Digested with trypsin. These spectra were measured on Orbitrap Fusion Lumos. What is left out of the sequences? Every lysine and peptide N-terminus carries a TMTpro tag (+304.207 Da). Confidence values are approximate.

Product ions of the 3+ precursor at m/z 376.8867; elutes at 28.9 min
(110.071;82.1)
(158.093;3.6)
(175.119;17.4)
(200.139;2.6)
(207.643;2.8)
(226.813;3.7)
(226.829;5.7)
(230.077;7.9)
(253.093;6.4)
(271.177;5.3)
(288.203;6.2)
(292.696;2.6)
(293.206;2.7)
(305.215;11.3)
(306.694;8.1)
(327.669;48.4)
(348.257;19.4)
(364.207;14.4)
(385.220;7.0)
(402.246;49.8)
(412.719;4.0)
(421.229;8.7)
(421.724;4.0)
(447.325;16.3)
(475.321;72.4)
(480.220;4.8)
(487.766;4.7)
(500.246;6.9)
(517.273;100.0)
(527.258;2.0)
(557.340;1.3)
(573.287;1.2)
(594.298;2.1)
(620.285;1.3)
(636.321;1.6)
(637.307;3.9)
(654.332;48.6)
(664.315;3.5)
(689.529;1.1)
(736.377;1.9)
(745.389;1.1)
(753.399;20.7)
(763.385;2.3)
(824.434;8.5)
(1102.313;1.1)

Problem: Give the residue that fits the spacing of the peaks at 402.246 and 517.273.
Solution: Delta = 115.027; match: aspartate (D) (residue mass 115.027).

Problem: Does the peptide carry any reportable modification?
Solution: No.

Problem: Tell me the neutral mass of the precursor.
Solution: 1127.638 Da, found by subtracting 1.00728 from the m/z and multiplying the difference by 3.

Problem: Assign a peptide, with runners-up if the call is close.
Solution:
* AVHDNLR - 99%

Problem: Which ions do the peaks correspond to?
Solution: 110.071 immonium H | 158.093 y1-NH3 | 175.119 y1 | 230.077 internal DN | 253.093 internal HD | 271.177 y2-NH3 | 288.203 y2 | 305.215 intact tag | 306.694 b3^2 | 327.669 y5^2 | 348.257 a1 | 364.207 b4^2 | 385.220 y3-NH3 | 402.246 y3 | 412.719 b5-NH3^2 | 421.229 b5^2 | 447.325 a2 | 475.321 b2 | 480.220 internal HDNL | 500.246 y4-NH3 | 517.273 y4 | 636.321 y5-H2O | 637.307 y5-NH3 | 654.332 y5 | 736.377 y6-NH3 | 753.399 y6

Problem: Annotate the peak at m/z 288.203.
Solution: m/z 288.203, ion y2, the last 2 residues (LR), charge 1+.

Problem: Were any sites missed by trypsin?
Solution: None.

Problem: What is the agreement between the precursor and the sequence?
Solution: The error is +1.0 ppm relative to the theoretical m/z of 376.8863.